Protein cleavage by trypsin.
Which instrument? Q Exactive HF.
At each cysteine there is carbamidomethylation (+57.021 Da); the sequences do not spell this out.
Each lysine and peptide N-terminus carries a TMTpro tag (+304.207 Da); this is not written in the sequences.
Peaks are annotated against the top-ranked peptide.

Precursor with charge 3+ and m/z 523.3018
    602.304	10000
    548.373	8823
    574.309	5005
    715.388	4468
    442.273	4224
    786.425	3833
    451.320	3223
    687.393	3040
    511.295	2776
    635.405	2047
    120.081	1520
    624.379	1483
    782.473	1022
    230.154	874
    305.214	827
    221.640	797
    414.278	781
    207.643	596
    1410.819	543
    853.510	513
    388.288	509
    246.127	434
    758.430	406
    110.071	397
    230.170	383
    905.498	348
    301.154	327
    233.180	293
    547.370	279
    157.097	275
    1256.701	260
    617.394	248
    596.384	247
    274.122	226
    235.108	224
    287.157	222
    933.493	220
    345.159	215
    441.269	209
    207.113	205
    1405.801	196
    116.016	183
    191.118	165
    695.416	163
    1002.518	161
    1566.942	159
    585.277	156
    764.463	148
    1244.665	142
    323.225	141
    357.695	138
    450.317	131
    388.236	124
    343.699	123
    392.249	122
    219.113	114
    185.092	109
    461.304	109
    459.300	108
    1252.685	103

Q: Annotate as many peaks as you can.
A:
  451.320 y1
  548.373 y2
  635.405 y3
  782.473 y4
  853.510 y5
  442.273 b1
  221.640 b1^2
  602.304 b2
  715.388 b3
  786.425 b4
  933.493 b5
  617.394 y3-H2O
  764.463 y4-H2O
  1002.518 b6-H2O
  414.278 a1
  574.309 a2
  687.393 a3
  758.430 a4
  905.498 a5
  157.097 int SP-CO
  185.092 int SP
  191.118 int AF-CO
  207.113 int FS-CO
  219.113 int AF
  235.108 int FS
  246.127 int CL-CO
  274.122 int CL
  345.159 int CLA
  110.071 imm H
  120.081 imm F
  305.214 intact tag

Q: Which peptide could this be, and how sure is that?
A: HCLAFSPK (99%)

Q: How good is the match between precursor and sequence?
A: A theoretical m/z of 523.3019 puts the error at -0.1 ppm.

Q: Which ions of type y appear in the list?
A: y1, y2, y3, y4 and y5.

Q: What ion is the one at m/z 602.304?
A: m/z 602.304 is identified as b2, representing the first 2 residues (HC), charge 1+.